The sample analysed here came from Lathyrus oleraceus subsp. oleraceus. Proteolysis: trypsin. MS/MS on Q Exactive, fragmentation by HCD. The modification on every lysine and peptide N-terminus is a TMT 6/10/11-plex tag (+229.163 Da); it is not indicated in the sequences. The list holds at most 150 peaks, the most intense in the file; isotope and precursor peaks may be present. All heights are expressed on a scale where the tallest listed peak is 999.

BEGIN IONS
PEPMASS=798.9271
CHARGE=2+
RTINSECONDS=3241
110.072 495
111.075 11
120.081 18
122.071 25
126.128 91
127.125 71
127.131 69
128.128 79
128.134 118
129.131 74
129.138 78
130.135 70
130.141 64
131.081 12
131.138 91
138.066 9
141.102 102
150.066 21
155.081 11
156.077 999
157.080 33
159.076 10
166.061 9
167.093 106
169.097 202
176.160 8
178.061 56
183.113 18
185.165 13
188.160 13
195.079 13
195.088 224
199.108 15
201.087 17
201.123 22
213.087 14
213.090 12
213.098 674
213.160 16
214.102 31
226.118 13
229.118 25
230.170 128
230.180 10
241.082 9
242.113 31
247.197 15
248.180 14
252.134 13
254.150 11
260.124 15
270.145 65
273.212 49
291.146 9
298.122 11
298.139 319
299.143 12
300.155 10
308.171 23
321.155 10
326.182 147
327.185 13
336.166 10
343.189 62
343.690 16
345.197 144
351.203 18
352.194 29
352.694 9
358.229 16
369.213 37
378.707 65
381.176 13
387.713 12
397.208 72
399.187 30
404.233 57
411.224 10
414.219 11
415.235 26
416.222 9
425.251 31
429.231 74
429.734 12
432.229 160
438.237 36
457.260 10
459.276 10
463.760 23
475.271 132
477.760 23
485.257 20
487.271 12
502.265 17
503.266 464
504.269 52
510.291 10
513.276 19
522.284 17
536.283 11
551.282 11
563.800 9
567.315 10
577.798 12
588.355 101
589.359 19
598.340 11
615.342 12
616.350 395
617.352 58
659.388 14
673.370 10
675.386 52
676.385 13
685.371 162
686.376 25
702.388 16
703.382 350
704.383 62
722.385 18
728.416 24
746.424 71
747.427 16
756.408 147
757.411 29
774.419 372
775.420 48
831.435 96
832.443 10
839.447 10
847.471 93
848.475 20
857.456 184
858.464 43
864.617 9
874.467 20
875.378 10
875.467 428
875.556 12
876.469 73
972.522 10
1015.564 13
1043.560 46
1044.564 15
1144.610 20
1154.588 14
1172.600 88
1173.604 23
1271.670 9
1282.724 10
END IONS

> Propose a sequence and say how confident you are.
DSAISATPAEVLGH [99%]

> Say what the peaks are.
156.077,y1
213.098,y2
110.072,imm H
503.266,b3
875.467,b7
616.350,b4
774.419,b6
703.382,b5
298.139,internal-PAE
195.088,y2-H2O
169.097,internal-PA
857.456,b7-H2O
685.371,b5-H2O
432.229,b2
756.408,b6-H2O
326.182,y3
345.197,b1
475.271,a3
230.170,tag ion
128.134,reporter ion
141.102,internal-PA-CO
588.355,a4
847.471,a7
131.138,reporter ion
126.128,reporter ion
1172.600,b10
128.128,reporter ion
129.138,reporter ion
129.131,reporter ion
876.469,b7 M+1
397.208,internal-PAEV
746.424,a6
127.125,reporter ion
130.135,reporter ion
127.131,reporter ion
270.145,internal-ATP
130.141,reporter ion
704.383,b5 M+1
617.352,b4 M+1
404.233,a2
675.386,a5
504.269,b3 M+1
775.420,b6 M+1
1043.560,b9
858.464,b7-H2O M+1
157.080,y1 M+1
242.113,internal-SAT-H2O
214.102,y2 M+1
425.251,y4
399.187,internal-TPAE
757.411,b6-H2O M+1
686.376,b5-H2O M+1
229.118,internal-EV
1173.604,b10 M+1
308.171,y3-H2O
201.123,internal-IS
848.475,a7 M+1
1144.610,a10
485.257,b3-H2O
589.359,a4 M+1
722.385,y7
183.113,internal-IS-H2O
201.087,internal-AE
747.427,a6 M+1
213.160,internal-VL
1044.564,b9 M+1
199.108,internal-TP
260.124,internal-SAT
1154.588,b10-H2O
185.165,internal-VL-CO
1015.564,a9
327.185,y3 M+1
252.134,internal-ATP-H2O
676.385,a5 M+1
131.081,internal-SA-CO
299.143,internal-PAE M+1
111.075,imm H M+1
598.340,b4-H2O
414.219,b2-H2O
536.283,y5-H2O
567.315,internal-PAEVLG
159.076,internal-SA
300.155,internal-AEV
972.522,b8
510.291,internal-PAEVL
1271.670,b11
138.066,y1-H2O

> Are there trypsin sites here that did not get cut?
No site was missed.

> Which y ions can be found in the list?
y1, y2, y3, y4 and y7.